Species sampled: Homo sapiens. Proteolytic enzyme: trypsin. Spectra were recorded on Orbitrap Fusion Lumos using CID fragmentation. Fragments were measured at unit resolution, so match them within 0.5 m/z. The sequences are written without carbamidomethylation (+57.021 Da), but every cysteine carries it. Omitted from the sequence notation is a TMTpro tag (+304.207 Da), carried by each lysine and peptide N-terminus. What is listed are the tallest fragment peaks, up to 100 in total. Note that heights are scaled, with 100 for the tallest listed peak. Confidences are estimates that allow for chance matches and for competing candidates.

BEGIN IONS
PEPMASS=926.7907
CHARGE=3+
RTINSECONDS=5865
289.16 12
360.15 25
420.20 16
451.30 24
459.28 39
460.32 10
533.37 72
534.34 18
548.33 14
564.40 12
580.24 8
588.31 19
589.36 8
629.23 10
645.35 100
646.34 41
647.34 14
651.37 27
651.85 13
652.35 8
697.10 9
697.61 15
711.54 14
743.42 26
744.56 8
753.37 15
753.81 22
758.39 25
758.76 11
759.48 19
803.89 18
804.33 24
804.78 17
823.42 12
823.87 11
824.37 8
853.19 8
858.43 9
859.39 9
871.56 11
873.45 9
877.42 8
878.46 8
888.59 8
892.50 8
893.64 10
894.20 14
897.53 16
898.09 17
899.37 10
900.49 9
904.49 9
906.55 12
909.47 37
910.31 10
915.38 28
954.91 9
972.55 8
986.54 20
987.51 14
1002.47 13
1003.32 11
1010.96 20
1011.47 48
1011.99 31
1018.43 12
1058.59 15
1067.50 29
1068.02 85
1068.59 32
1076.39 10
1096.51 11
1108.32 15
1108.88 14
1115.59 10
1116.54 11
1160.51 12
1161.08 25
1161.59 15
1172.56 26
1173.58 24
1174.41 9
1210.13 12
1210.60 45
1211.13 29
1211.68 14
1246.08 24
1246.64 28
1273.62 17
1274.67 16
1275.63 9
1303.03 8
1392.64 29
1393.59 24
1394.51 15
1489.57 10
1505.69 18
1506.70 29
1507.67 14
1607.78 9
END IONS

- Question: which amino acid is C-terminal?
  The residue is arginine (R).

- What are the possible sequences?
  DIPLDCDCVLTGEDILGEVANR - firm

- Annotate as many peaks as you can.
  m/z 645.35: y6
m/z 1068.02: b16^2+
m/z 533.37: b2
m/z 1011.47: b15^2+
m/z 646.34: y6 iso1
m/z 459.28: y4
m/z 1392.64: b9
m/z 743.42: b4 or y14^2+
m/z 1172.56: y11
m/z 360.15: y3
m/z 758.39: y7
m/z 1393.59: b9 iso1
m/z 1246.08: b20^2+
m/z 986.54: y9
m/z 588.31: y5
m/z 1505.69: b10
m/z 534.34: b2 iso1
m/z 803.89: b11^2+
m/z 1273.62: y12
m/z 1274.67: y12 iso1
m/z 420.20: b1
m/z 987.51: y9 iso1
m/z 289.16: y2
m/z 1160.51: b18^2+
m/z 823.42: y15^2+ or b12-H2O^2+
m/z 1210.13: b19^2+
m/z 1018.43: b6 or y18^2+
m/z 1096.51: b17^2+
m/z 871.56: y8
m/z 460.32: y4 iso1
m/z 1115.59: y10
m/z 954.91: b14^2+
m/z 858.43: b5
m/z 589.36: y5 iso1

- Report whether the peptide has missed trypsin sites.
  Missed sites: 0.

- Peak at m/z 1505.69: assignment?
  Peak m/z 1505.69 -> b10: the first 10 residues (DIPLDCDCVL), charge 1+.

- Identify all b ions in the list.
  b1, b2, b5, b9, b10, b11, b14, b15, b16, b17, b18, b19 and b20.

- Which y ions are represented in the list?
  y2, y3, y4, y5, y6, y7, y8, y9, y10, y11 and y12.